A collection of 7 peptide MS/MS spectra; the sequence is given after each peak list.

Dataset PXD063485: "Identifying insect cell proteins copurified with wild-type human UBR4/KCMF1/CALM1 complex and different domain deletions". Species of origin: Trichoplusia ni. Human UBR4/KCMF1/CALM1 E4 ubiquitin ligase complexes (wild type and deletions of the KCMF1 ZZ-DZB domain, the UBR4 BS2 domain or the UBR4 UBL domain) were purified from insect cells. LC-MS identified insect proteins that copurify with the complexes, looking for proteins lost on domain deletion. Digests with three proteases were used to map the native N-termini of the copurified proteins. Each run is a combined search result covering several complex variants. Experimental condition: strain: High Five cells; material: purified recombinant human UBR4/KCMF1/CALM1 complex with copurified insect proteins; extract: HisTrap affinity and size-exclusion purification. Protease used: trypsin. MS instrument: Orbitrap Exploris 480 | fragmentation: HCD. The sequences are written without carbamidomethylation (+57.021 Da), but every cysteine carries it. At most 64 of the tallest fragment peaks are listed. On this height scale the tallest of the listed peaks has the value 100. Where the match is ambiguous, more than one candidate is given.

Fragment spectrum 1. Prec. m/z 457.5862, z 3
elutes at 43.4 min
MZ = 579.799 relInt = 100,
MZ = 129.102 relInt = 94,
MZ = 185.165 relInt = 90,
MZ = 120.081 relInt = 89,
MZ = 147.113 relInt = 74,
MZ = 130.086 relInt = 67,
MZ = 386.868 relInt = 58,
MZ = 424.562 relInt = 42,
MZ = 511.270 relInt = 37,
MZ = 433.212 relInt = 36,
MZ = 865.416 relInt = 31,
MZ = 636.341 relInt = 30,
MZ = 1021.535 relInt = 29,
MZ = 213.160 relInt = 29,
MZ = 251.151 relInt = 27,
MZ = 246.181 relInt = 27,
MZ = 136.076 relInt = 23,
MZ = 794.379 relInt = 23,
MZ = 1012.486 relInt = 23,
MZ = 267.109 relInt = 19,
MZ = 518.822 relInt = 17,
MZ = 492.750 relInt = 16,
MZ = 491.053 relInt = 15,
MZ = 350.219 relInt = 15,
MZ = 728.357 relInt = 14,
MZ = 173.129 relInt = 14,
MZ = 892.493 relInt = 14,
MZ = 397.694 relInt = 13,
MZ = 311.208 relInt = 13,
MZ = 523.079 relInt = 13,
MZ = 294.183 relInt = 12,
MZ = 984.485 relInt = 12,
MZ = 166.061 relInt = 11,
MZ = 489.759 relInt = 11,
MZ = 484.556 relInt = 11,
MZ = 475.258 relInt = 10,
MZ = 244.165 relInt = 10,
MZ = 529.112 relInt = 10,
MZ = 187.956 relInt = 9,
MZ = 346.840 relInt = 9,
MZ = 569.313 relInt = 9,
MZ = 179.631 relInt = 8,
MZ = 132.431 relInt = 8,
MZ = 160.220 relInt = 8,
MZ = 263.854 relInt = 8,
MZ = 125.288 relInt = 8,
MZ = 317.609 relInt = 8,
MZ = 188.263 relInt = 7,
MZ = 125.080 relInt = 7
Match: VLHEIREEAFK - very strong
Error: +1.0 ppm
Share of listed intensity explained: 65%
Order not fixed by the main ion series: I5-A9
Fragment annotation: imm. F 120.081, y1-H2O 129.102, y1-NH3 130.086, y1 147.113, a2 185.165, b2 213.160, internal LH 251.151, internal HE 267.109, y2 294.183, b3 350.219, y9+++ 386.868, y10+++ 424.562, y8++ 511.270, y9++ 579.799, y10++ 636.341, y7 892.493, y8 1021.535

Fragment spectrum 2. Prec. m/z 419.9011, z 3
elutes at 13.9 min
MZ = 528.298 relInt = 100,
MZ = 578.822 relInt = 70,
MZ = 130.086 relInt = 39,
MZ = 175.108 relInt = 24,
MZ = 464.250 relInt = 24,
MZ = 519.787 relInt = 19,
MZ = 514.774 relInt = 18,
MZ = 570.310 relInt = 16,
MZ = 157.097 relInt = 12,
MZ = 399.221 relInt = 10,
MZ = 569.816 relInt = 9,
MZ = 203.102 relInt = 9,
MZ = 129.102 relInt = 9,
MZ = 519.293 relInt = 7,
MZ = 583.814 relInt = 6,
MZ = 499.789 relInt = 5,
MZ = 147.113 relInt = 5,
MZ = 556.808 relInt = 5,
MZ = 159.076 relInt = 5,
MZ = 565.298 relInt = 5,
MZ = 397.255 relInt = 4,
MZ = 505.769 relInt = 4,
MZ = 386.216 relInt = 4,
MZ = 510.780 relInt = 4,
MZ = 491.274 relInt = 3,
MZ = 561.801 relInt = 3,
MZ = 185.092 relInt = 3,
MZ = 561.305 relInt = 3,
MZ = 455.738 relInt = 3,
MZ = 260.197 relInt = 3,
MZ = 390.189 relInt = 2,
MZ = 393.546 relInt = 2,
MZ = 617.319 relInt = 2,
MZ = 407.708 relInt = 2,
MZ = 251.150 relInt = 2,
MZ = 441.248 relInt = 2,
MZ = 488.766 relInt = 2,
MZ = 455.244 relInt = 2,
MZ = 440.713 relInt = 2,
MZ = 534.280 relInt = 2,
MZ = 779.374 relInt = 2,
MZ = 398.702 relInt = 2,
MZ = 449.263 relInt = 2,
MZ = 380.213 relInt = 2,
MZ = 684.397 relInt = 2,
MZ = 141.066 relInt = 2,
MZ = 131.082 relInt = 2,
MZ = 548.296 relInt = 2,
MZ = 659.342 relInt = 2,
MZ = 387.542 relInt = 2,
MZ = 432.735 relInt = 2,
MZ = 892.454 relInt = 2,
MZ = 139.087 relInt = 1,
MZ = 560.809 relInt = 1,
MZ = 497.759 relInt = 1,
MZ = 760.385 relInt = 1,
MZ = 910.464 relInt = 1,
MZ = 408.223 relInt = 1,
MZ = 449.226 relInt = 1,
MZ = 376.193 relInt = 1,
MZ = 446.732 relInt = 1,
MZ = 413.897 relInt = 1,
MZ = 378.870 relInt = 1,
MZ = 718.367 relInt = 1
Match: TTGTGRMRHLK - very strong
Error: +3.4 ppm
Share of listed intensity explained: 71%
Order not fixed by the main ion series: G5-R6, M7-R8
Fragment annotation: y1-H2O 129.102, y1-NH3 130.086, internal TG-CO 131.082, internal TG-H2O 141.066, y1 147.113, internal TG 159.076, a2 175.108, b2-H2O 185.092, b2 203.102, internal HL 251.150, y2 260.197, y10+++ 386.216, y3 397.255, precursor-H2O+++ 413.897, y7++ 449.263, y8-NH3++ 491.274, y8++ 499.789, y9-H2O++ 519.293, y9-NH3++ 519.787, y9++ 528.298, y10-H2O++ 569.816, y10-NH3++ 570.310, y10++ 578.822, y5 684.397

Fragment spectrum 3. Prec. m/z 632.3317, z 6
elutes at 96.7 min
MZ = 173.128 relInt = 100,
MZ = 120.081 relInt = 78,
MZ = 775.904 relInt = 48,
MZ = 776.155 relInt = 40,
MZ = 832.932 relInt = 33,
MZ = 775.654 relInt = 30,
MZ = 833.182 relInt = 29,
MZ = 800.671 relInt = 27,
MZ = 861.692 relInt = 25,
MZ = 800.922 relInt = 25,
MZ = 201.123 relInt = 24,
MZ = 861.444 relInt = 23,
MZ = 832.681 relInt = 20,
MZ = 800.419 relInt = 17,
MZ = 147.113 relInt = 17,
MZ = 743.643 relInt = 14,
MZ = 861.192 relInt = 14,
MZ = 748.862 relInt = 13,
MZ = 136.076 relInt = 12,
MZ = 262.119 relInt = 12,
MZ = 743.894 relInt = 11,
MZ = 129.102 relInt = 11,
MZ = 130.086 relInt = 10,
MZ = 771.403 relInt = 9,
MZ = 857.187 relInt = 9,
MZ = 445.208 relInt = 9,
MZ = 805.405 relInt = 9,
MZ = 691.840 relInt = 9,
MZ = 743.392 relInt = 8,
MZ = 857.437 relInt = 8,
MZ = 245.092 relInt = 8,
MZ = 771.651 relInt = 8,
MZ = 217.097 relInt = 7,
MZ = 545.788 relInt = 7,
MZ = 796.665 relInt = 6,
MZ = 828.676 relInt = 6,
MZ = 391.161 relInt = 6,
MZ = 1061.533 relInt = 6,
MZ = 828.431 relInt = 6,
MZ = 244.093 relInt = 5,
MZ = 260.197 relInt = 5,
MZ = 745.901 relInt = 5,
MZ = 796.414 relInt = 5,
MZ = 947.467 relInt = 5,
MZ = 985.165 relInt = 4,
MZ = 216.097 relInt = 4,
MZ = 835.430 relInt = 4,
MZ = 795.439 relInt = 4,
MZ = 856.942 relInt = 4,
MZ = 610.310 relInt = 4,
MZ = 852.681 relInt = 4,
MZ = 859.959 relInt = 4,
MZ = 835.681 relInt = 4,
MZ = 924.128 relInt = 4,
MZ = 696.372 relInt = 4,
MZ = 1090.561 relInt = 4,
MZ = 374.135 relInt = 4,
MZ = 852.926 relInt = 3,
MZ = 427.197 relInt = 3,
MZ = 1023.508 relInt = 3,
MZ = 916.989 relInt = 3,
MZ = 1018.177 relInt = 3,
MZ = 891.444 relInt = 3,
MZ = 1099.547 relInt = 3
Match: SLFNEVEAAFAARRQGPHVVINYEMQSRQEAIK - strong
Error: +6.6 ppm
Share of listed intensity explained: 37%
Order not fixed by the main ion series: S1-L2, F3-V20, M25-A31
Fragment annotation: imm. F 120.081, y1-H2O 129.102, y1-NH3 130.086, imm. Y 136.076, y1 147.113, a2 173.128, b2 201.123, y2 260.197, internal FNE 391.161, b4-NH3 445.208, y9++ 545.788, y10++ 610.310, y11++ 691.840, y12++ 748.862, y13++ 805.405, y9 1090.561

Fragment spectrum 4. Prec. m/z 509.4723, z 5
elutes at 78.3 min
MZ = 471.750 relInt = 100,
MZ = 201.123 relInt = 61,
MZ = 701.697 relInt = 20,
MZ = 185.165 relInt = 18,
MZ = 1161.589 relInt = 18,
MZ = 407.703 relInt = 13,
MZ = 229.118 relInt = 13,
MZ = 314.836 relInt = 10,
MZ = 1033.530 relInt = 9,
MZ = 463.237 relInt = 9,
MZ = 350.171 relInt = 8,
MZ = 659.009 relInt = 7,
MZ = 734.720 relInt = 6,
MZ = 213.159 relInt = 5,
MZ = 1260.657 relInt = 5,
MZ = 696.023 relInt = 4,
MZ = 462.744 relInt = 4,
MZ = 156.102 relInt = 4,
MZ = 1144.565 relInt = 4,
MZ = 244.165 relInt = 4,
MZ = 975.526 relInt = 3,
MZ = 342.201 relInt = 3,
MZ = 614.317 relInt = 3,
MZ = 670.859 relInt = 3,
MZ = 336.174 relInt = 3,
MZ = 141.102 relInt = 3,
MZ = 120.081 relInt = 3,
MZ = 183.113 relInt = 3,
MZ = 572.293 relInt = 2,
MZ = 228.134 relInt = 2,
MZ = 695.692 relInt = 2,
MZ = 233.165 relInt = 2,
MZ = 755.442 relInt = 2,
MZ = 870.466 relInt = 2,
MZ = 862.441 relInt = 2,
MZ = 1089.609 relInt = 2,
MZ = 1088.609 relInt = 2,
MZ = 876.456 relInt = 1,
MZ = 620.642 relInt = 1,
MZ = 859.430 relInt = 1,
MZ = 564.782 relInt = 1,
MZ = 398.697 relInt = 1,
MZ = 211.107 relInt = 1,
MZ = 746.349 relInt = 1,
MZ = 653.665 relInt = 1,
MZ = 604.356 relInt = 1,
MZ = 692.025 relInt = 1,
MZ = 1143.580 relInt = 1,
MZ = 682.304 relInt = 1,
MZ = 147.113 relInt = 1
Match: DILVQYDRSLLVADPRRCEPK - very strong
Error: -2.9 ppm
Share of listed intensity explained: 72%
Order not fixed by the main ion series: D1-I2, Y6-L10, A13-D14, P15-E19
Fragment annotation: y1 147.113, internal LV-CO 185.165, a2 201.123, b2-H2O 211.107, internal LV 213.159, internal VQ 228.134, b2 229.118, y2 244.165, y7+++ 314.836, b3 342.201, y7-H2O++ 462.744, y7-NH3++ 463.237, y7++ 471.750, y9++ 564.782, y10++ 614.317, y16+++ 659.009, y11++ 670.859, y17+++ 701.697, y18+++ 734.720

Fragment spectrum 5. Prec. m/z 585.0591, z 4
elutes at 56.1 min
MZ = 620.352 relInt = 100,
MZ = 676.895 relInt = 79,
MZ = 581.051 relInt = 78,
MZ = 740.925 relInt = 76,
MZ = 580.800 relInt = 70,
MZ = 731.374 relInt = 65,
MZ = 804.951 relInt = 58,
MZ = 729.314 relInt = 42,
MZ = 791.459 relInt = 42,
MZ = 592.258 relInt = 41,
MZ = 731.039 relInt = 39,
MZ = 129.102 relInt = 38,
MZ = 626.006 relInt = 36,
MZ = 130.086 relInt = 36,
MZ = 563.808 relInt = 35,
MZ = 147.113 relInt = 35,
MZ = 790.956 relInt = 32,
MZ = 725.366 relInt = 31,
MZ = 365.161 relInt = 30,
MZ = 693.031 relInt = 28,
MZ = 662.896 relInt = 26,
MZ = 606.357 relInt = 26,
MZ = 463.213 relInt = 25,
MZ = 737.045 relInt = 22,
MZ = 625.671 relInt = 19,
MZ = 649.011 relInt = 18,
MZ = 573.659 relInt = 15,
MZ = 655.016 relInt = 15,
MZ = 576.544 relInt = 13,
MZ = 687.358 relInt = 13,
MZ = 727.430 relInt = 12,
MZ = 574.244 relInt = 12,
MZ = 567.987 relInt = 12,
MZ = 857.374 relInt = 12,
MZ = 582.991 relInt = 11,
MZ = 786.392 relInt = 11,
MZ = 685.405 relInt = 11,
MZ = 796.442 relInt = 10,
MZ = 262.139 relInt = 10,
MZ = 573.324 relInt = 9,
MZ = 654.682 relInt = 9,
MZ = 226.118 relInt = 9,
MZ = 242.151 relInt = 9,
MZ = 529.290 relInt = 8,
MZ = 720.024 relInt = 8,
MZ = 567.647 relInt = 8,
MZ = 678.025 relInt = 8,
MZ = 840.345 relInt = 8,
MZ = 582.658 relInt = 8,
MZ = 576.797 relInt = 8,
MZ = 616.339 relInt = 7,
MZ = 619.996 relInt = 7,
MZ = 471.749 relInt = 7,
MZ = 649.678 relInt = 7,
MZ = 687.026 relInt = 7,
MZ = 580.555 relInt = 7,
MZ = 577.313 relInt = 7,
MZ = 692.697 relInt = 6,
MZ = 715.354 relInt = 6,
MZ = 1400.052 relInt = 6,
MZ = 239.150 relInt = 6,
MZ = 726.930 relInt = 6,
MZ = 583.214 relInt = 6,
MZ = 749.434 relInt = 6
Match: VRCLQERLALLQQHESNDK - very strong
Error: +2.3 ppm
Share of listed intensity explained: 72%
Order not fixed by the main ion series: V1-L4, Q5-E6, L8-A9
Fragment annotation: y1-H2O 129.102, y1-NH3 130.086, y1 147.113, b2-NH3 239.150, internal LQ 242.151, y2 262.139, y6++ 365.161, y4 463.213, b7++ 471.749, b4 529.290, b9++ 563.808, y5-H2O 574.244, precursor-H2O++++ 580.555, precursor-NH3++++ 580.800, precursor-NH3++++ iso1 581.051, b14+++ 582.658, b14+++ iso1 582.991, y5 592.258, b10++ 620.352, b15+++ 625.671, b15+++ iso1 626.006, b16+++ 654.682, b16+++ iso1 655.016, b11++ 676.895, b17+++ 692.697, y6 729.314, b18+++ 731.039, b18+++ iso1 731.374, b12++ 740.925, b6 786.392, b13-NH3++ 796.442, b13++ 804.951, y7-NH3 840.345, y7 857.374

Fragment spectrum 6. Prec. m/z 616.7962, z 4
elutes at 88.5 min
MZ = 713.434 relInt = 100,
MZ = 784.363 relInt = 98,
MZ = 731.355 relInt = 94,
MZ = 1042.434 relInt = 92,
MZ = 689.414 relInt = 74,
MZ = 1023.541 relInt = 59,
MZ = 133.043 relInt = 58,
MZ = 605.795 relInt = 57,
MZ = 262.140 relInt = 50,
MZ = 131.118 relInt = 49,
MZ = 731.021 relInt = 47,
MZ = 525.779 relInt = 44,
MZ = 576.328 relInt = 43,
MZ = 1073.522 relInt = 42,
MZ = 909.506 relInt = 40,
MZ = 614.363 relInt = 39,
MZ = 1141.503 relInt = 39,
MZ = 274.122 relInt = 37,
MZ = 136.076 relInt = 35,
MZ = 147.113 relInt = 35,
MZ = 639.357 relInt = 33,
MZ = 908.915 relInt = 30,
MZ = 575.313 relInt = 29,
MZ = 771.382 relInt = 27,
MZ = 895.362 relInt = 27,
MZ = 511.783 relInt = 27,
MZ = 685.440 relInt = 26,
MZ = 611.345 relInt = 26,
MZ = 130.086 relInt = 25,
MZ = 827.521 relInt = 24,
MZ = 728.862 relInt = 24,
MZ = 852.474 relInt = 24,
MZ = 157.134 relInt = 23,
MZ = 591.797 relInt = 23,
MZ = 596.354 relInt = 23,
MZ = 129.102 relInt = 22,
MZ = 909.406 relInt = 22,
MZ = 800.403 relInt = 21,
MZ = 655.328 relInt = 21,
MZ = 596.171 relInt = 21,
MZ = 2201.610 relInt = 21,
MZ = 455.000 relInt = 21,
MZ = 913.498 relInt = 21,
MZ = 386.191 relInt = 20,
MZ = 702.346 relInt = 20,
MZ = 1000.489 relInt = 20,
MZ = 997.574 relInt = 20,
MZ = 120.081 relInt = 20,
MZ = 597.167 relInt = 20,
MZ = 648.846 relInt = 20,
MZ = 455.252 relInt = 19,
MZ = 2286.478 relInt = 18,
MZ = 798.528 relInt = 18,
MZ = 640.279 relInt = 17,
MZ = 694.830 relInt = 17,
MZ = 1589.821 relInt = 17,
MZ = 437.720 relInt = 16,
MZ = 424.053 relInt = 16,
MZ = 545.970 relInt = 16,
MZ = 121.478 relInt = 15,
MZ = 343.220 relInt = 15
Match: LCSPRVLSCLHVFCEACIDK - strong
Error: +1.0 ppm
Share of listed intensity explained: 35%
Order not fixed by the main ion series: S3-S8, L10-H11, C14-I18
Fragment annotation: imm. F 120.081, y1-H2O 129.102, y1-NH3 130.086, imm. C(cam) 133.043, y1 147.113, y2 262.140, b2 274.122, y18+++ 731.021, y18+++ iso1 731.355, y19+++ 784.363, y7 895.362, b8 913.498, y8 1042.434, b9 1073.522, y9 1141.503

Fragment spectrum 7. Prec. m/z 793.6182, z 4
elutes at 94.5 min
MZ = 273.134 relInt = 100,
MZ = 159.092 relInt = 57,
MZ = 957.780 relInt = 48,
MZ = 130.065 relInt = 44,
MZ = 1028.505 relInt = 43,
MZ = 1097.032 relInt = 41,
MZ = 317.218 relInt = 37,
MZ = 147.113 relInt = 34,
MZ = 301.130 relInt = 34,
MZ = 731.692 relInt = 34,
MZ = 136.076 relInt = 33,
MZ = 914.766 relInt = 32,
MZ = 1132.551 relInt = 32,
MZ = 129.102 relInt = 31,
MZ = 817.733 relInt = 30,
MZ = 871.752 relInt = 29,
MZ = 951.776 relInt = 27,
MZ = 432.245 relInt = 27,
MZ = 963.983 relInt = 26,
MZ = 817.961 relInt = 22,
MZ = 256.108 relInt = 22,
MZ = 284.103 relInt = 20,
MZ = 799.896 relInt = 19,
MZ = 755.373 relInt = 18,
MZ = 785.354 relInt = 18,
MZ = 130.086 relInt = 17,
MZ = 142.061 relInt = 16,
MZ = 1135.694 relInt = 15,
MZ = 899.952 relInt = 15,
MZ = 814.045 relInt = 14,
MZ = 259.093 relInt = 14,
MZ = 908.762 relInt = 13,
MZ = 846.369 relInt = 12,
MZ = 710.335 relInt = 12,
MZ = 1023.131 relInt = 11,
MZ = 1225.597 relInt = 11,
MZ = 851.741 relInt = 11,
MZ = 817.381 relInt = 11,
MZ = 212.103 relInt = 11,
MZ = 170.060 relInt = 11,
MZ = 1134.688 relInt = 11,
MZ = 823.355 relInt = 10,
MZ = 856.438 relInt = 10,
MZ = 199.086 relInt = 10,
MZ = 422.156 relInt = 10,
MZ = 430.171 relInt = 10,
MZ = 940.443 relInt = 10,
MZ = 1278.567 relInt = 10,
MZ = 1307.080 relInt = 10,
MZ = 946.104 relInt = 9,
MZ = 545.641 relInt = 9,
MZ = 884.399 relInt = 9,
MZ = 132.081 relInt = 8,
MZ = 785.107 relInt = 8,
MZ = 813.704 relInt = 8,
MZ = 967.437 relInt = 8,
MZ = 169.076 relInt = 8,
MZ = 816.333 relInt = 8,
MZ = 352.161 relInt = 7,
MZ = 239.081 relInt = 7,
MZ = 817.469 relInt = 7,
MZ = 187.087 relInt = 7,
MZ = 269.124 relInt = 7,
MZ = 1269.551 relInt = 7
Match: NWEEYWAHEQSISSARASVMVYDDGLK - very strong
Error: +1.0 ppm
Share of listed intensity explained: 64%
Order not fixed by the main ion series: N1-W2, S13-V19, M20-V21, Y22-D23, G25-L26
Fragment annotation: y1-H2O 129.102, y1-NH3 130.086, imm. Y 136.076, y1 147.113, imm. W 159.092, internal EE 259.093, a2 273.134, b2-NH3 284.103, b2 301.130, y3 317.218, internal EEY 422.156, b3 430.171, y4 432.245, y6 710.335, y20+++ 731.692, y21+++ 755.373, y15++ 799.896, y16++ 856.438, y23+++ 871.752, y17++ 899.952, y24+++ 914.766, y8 940.443, y25+++ 957.780, y18++ 963.983, y19++ 1028.505, y20++ 1097.032, y21++ 1132.551, y22++ 1225.597